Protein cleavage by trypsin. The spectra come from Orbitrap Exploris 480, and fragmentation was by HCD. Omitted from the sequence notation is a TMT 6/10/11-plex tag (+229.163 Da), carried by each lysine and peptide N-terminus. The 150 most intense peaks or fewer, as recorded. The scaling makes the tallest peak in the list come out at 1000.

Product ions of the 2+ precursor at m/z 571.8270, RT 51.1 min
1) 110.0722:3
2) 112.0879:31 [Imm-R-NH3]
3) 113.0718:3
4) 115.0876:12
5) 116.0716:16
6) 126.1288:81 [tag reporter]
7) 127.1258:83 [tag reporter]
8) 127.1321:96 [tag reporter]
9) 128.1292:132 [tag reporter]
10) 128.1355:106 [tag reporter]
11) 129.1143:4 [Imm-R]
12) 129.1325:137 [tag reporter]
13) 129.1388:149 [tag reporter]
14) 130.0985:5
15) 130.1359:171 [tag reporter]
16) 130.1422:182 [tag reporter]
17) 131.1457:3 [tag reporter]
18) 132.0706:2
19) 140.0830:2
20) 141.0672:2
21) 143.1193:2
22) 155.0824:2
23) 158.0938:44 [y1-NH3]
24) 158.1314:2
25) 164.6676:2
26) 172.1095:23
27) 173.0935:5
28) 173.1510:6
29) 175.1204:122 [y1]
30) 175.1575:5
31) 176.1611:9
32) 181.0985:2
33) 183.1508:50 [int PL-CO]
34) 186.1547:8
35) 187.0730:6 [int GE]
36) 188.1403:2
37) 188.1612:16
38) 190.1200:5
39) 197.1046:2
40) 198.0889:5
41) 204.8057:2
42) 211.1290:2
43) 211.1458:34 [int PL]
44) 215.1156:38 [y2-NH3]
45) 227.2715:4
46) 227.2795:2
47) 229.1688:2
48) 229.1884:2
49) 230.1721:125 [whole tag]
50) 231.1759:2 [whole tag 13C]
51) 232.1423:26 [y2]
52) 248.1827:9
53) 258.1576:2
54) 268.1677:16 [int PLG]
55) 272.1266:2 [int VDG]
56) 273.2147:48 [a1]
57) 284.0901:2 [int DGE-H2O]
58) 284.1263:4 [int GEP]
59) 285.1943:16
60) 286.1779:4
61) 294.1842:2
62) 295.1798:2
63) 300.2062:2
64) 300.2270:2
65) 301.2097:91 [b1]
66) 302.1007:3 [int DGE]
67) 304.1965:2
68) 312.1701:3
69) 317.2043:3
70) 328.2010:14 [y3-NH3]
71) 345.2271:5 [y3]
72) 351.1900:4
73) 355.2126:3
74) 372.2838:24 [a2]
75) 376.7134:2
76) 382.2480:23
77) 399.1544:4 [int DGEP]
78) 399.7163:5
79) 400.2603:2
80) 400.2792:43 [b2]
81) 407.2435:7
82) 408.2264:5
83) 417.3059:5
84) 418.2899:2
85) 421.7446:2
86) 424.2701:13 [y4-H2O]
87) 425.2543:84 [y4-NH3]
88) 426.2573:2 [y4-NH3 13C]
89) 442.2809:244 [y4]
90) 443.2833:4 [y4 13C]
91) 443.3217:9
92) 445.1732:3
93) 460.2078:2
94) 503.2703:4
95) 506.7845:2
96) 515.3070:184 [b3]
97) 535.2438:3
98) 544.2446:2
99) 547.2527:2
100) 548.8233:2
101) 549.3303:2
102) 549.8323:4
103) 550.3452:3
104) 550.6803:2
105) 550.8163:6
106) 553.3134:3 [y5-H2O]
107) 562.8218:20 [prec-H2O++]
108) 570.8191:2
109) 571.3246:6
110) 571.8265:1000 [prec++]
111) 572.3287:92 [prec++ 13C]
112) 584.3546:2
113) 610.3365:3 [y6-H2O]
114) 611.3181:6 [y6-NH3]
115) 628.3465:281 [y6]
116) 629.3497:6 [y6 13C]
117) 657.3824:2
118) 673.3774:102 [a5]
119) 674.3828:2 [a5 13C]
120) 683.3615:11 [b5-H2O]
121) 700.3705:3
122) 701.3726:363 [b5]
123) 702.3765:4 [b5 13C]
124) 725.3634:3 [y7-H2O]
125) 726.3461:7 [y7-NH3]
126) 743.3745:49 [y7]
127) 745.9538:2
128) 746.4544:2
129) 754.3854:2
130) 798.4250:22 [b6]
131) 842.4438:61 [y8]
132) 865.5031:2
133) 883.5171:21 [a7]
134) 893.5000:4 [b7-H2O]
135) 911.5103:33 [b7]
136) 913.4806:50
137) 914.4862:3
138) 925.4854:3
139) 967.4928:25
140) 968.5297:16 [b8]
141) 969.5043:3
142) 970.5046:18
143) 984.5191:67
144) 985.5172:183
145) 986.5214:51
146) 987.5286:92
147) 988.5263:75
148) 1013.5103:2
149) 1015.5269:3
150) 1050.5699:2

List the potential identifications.
1. AVDGEPLGR (high)

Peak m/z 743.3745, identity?
That peak, m/z 743.3745, is y7: the last 7 residues (DGEPLGR), charge 1+.

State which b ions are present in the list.
b1, b2, b3, b5, b6, b7 and b8.

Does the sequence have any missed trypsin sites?
Zero missed sites.

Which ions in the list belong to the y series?
y1, y2, y3, y4, y6, y7 and y8.